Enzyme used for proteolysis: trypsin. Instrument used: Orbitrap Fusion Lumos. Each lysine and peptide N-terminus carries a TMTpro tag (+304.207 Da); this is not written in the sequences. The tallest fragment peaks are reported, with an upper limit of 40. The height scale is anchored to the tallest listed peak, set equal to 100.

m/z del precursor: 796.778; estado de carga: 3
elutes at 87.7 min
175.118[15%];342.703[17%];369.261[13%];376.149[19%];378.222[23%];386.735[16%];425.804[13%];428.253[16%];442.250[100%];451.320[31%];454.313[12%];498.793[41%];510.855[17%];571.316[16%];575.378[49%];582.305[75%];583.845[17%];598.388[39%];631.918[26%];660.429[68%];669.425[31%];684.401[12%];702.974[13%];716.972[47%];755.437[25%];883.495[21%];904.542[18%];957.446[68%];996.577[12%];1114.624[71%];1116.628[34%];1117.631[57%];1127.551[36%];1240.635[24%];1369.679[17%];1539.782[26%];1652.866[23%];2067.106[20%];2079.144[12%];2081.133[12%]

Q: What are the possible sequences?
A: HELAQLLGFENYAFK
ID confidence: 99%

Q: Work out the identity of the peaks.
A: 342.703 [b3(2+)] | 378.222 [b4(2+)] | 442.250 [b5(2+)] | 451.320 [y1] | 498.793 [b6(2+)] | 571.316 [b2] | 583.845 [b8(2+)] | 598.388 [y2] | 669.425 [y3] | 684.401 [b3] | 755.437 [b4] | 883.495 [b5] | 996.577 [b6]
Probably mixed in: KIGLELGLPYDMLYR (3+, m/z 797.13): 175.118 [y1] | 582.305 [y4] | 957.446 [y7] | 1127.551 [y9] | 1240.635 [y10] | 1369.679 [y11] | 1539.782 [y13] | 1652.866 [y14]